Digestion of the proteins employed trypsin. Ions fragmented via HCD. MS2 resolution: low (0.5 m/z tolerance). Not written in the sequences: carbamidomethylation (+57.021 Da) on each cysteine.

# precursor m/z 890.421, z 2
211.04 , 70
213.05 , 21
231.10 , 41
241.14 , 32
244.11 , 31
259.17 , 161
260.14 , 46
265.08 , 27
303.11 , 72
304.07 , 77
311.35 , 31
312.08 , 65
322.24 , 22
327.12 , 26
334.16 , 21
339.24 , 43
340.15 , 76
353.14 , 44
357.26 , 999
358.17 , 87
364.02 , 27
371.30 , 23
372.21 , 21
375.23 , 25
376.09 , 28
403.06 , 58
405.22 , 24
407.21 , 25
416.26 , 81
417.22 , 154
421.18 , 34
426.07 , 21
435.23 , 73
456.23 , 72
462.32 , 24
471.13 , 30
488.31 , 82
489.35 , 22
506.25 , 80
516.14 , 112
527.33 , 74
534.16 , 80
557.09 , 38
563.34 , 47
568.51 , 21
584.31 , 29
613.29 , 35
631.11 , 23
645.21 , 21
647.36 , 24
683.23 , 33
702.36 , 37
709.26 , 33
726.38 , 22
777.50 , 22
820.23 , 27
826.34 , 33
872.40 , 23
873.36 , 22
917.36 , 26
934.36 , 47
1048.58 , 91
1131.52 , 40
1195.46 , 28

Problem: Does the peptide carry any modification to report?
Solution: Yes, the peptide has oxidation on M6.

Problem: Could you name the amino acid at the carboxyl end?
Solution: The residue is arginine (R).

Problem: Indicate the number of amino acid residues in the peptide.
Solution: It has 14 residues.

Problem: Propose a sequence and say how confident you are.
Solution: EEVLNM(ox)NNQEFLQR
Confidence: 99%

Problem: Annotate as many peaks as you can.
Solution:
ion	m/z
a(2)	231.10
b(2)-H2O	241.14
b(2)	259.17
y(2)	303.11
b(3)-H2O	340.15
y(3)	416.26
b(4)	471.13
y(4)	563.34
y(7)-NH3	917.36
y(7)	934.36
y(8)	1048.58
y(9)	1195.46